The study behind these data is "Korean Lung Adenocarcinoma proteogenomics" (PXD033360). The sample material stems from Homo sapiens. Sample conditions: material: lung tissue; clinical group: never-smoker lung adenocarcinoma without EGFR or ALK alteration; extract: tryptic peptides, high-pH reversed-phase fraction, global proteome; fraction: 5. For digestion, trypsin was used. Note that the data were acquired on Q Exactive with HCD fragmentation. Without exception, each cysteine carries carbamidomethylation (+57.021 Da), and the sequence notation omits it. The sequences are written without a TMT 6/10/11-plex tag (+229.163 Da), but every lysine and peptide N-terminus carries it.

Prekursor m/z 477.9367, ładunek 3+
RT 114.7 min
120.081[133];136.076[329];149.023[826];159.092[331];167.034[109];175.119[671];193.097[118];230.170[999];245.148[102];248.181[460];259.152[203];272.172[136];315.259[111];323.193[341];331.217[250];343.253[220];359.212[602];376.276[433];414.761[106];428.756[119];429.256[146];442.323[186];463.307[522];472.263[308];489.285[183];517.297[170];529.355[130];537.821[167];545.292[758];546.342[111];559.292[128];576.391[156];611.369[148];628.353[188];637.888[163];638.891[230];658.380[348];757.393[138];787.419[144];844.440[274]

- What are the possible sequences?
  EWIEGVTGRR (confidence 0.99)

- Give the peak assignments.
  tag ion (230.170) | b2 (545.292) | y1 (175.119) | b1 (359.212) | b3 (658.380) | y6++ (323.193) | Imm-W (159.092) | parent-NH3+++ (472.263) | b5 (844.440) | y2 (331.217) | y6-NH3 (628.353) | y4 (489.285) | a2 (517.297) | b4 (787.419) | y7-NH3 (757.393) | y4++ (245.148)

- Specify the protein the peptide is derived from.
  Calponin-1 (CNN1, P51911), residues 36 to 45.

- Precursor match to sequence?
  Compared with the calculated m/z (477.9350), the error amounts to +3.5 ppm.